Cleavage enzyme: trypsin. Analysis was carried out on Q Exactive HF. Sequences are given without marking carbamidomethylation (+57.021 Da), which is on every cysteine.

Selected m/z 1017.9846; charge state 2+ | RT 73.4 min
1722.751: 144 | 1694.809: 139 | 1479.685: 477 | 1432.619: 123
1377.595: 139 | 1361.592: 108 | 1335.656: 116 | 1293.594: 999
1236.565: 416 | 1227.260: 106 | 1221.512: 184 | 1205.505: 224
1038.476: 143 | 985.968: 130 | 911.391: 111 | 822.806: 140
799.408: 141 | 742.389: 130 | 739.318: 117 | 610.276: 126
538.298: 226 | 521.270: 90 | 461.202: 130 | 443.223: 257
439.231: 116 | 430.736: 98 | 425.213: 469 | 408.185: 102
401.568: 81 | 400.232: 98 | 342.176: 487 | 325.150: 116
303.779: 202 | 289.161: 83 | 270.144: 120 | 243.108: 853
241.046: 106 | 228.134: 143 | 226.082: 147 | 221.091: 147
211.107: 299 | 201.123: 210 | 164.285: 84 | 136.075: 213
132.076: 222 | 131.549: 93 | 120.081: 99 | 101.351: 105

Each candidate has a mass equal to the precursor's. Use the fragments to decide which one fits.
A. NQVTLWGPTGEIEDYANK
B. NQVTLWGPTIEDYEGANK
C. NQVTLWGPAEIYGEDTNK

Candidate A.

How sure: very likely
Peak annotations:
- y5, 610.28
- y6, 739.32
- y9, 1038.48
- y11, 1236.57
- y12, 1293.59
- y13, 1479.69
- b2, 243.11
- b3, 342.18
- b4, 443.22
- b6, 742.39
- b7, 799.41
- b2-NH3, 226.08
- b3-NH3, 325.15
- b4-H2O, 425.21
- b5-H2O, 538.30
- internal-VT, 201.12
- internal-QV, 228.13
- immonium Y, 136.08